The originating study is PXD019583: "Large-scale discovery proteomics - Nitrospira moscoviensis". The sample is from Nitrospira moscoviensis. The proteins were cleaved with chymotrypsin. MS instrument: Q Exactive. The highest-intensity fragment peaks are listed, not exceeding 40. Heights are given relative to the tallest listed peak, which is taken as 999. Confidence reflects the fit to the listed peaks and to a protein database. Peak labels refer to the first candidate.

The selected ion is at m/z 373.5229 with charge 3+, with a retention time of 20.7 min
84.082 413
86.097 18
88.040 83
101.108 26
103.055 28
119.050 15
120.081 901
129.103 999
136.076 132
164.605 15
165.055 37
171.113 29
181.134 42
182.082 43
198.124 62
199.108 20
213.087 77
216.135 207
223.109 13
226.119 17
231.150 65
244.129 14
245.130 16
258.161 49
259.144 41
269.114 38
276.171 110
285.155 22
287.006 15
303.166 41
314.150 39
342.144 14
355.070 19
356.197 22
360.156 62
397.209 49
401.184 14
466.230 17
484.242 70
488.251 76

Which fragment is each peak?
y1 at 182.082, y2 at 269.114, y3 at 397.209, y3^2+ at 199.108, y4 at 484.242, b2 at 276.171, b4 at 488.251, y4-H2O at 466.230, b2-H2O at 258.161, b2-NH3 at 259.144, b3-NH3 at 356.197, a1 at 101.108, int(SK-H2O) at 198.124, int(PD) at 213.087, int(SK) at 216.135, int(FP) at 245.130, int(SKS-H2O) at 285.155, int(SKS) at 303.166, int(FPD) at 360.156, immonium K-NH3 at 84.082, immonium D at 88.040, immonium F at 120.081, immonium Y at 136.076

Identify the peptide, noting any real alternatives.
KFPDFSKSY, near certain

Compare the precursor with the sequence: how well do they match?
Theory gives m/z 373.5221; the error is then +2.2 ppm.

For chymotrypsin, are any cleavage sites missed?
Number missed: 1, directly after F5.

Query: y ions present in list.
y1, y2, y3 and y4.

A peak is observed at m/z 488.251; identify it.
m/z 488.251, ion b4, the first 4 residues (KFPD), charge 1+.